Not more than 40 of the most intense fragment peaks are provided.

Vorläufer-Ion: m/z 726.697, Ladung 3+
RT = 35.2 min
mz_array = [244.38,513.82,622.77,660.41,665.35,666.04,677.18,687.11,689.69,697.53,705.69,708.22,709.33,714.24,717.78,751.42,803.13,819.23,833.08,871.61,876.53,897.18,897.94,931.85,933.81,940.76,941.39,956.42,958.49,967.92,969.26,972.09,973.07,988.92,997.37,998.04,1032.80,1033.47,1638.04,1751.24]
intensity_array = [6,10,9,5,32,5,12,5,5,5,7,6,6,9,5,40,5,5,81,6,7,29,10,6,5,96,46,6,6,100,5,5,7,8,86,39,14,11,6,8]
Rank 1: LAISEYGAEGILQYHSSDPK
Est. probability: 99%
Modifications: none
Elemental formula: C97H148N24O33
Calculated mass: 2177.0641 Da
Explained intensity: 69%
Cleavages seen: 10 of 19
Fragment annotation:
y7 833.08
y11++ 622.77
y12++ 687.11
y14++ 751.42
y16++ 897.18
y17++ 940.76
y18++ 997.37
y18+++ 665.35
y19++ 1032.80
b5 513.82
b6 677.18
b18++ 967.92
y17-H2O++ 931.85
y13-NH3++ or y13-H2O++ 714.24

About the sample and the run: The biological material was derived from Trichococcus patagoniensis. Experimental condition: strain: DSM 18806T; material: cells; treatment: growth at 30 °C; extract: French press lysate, in-gel tryptic digest; fraction: gel slice a. Enzymatic digestion was performed using trypsin. Spectra were acquired by CID fragmentation; the instrument was LTQ Orbitrap. Low-resolution MS/MS; allow 0.5 m/z on fragment masses.